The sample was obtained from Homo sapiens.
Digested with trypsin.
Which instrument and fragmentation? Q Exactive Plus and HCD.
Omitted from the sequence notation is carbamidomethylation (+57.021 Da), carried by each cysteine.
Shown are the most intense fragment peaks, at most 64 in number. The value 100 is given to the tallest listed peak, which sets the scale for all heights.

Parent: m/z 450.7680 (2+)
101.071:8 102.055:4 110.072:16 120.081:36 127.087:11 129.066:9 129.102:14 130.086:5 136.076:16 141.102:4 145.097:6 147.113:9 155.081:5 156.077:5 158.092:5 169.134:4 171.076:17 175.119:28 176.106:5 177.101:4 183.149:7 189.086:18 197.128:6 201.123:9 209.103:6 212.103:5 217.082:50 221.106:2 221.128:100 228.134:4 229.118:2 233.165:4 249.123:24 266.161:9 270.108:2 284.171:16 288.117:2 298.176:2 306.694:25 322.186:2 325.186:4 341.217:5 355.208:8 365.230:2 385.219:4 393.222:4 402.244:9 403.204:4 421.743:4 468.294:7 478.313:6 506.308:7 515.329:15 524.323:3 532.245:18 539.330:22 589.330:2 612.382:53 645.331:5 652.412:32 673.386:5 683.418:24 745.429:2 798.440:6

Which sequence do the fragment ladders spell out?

With m/z 450.7680 and charge 2+, the precursor has a neutral mass of 899.521 Da.

y series, reading in from the C-terminus, initial value water plus a proton (19.018):
y1 147.113: +128.095 = K
y2 284.171: +137.058 = H
y3 355.208: +71.037 = A
y4 468.294: +113.086 = L/I
y5 539.330: +71.036 = A
y6 652.412: +113.082 = L/I
Spacing between the final y ion and MH+: 248.12 = maybe F + T; order not shown

Sequence with mass gaps: {248.12}LALAHK. L is written for L/I.

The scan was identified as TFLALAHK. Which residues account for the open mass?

The gap of 248.12 is TF, calculated 248.116.
Peptide mass: 899.523 Da (calculated).

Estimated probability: 99%
Fragment matches:
110.072 → Imm-H
120.081 → Imm-F
129.102 → y1-H2O
130.086 → y1-NH3
147.113 → y1
221.128 → a2
249.123 → b2
266.161 → y2-H2O
284.171 → y2
322.186 → int LAH
355.208 → y3
393.222 → int ALAH
468.294 → y4
539.330 → y5
652.412 → y6